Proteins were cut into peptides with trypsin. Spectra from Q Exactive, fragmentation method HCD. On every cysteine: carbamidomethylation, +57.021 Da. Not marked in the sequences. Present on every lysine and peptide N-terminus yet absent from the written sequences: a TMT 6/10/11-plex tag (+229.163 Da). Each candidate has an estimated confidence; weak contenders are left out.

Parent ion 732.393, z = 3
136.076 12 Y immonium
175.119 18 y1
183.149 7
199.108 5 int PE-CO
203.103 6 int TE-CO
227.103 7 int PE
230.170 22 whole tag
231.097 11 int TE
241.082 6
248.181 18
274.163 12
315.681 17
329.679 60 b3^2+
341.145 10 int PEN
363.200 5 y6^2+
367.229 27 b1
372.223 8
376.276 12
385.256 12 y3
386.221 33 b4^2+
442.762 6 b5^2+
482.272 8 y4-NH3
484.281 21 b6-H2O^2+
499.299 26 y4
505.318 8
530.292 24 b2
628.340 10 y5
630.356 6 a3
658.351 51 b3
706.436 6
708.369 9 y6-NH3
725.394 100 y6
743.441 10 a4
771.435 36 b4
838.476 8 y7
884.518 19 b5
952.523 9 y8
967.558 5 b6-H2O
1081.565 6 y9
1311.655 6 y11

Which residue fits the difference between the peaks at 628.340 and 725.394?
The two peaks differ by 97.054; this matches proline (P), residue mass 97.053.

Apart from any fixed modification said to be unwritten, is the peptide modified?
None to report.

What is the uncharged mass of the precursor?
2194.157 Da. Working: subtract the proton mass 1.00728 from the m/z, then multiply by 3.

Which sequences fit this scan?
HYQLLTEENIPENPLR 99%

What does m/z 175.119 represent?
The peak at m/z 175.119 is assigned to y1, which represents the last residue (R), charge 1+.

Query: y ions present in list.
y1, y3, y4, y5, y6, y7, y8, y9 and y11.

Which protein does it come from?
Signal transducer and activator of transcription 2 (STAT2, P52630), residues 647 to 662.